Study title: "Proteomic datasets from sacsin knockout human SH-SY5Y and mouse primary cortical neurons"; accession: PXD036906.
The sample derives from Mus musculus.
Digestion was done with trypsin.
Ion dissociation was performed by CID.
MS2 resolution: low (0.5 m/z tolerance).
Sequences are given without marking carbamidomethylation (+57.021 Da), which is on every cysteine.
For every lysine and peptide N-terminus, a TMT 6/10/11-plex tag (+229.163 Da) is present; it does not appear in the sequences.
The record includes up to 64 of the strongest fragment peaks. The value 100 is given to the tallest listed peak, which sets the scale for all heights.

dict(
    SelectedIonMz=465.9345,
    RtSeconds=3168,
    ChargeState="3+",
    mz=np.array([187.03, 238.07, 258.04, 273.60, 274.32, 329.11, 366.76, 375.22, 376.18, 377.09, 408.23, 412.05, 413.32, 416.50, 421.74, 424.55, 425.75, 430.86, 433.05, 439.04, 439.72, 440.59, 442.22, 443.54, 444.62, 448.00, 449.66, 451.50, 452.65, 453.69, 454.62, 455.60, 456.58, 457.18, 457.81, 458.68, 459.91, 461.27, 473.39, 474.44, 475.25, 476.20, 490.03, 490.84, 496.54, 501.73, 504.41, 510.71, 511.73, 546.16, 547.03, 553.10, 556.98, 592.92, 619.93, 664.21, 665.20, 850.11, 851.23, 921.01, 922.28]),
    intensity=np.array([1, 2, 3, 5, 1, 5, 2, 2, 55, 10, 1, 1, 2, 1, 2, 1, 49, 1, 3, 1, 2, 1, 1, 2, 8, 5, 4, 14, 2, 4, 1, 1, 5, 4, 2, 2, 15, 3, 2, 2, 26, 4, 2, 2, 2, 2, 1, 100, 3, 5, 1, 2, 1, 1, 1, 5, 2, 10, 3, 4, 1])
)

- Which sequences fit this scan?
  YEAAGEAVK - probable

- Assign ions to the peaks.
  {"b8^2": 510.71, "y1": 376.18, "b6^2": 425.75, "y2": 475.25, "prec-H2O^3": 459.91, "y1 iso1": 377.09, "b6": 850.11, "y4-H2O^2": 329.11, "b4": 664.21, "y3": 546.16, "y3^2": 273.60, "y2 iso1": 476.20, "y2-H2O": 457.18, "b6 iso1": 851.23, "b7^2": 461.27, "y5^2": 366.76, "y2^2": 238.07, "b4 iso1": 665.20, "y3 iso1": 547.03}

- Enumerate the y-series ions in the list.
  y1, y2, y3 and y5.

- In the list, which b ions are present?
  b4, b6, b7 and b8.

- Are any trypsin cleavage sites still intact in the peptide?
  None were missed.